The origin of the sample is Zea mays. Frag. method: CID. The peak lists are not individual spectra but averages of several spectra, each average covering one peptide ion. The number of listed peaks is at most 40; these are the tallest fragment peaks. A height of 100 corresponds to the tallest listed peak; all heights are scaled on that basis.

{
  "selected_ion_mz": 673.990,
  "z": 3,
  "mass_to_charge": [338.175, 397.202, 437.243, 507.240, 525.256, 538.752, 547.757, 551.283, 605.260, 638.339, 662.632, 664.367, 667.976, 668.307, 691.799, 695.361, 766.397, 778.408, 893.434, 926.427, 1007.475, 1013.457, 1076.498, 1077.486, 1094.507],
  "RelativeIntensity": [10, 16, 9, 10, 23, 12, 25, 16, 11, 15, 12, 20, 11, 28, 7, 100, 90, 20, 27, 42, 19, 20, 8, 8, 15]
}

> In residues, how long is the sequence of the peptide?
Peptide length = 18 residues.

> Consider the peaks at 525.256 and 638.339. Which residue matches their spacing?
Taking the difference yields 113.083, in agreement with leucine or isoleucine (L/I), residue mass 113.084.

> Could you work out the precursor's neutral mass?
2018.948 Da, where the mass equals 3 times (m/z − 1.00728).

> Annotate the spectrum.
397.202: y3 +YSK | 525.256: y4 +Q | 638.339: y5 +L | 695.361: y6 +G | 766.397: y7 +A | 926.427: y8 +C(cam) | 1013.457: y9 +S | 338.175: b3 +VTH | 437.243: b4 +V | 551.283: b5 +N | 664.367: b6 +L | 778.408: b7 +N | 893.434: b8 +D | 1007.475: b9 +N | 1094.507: b10 +S | 547.757: b10^2 | 691.799: b13^2 +C(cam)AG | 1076.498: b10-H2O | 1077.486: b10-NH3 | 538.752: b10-H2O^2 | 667.976: prec-H2O^3 | 668.307: prec-NH3^3

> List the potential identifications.
VTHVNLNDNSC(cam)AGLQYSK - 99%

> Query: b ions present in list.
b3, b4, b5, b6, b7, b8, b9, b10 and b13.

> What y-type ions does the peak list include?
y3, y4, y5, y6, y7, y8 and y9.

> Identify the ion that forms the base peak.
m/z: 695.361 | Ion: y6 | Description: the last 6 residues (GLQYSK), charge 1+

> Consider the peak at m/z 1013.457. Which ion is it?
Ion: y9. m/z: 1013.457. Corresponds to the last 9 residues (SCAGLQYSK), charge 1+.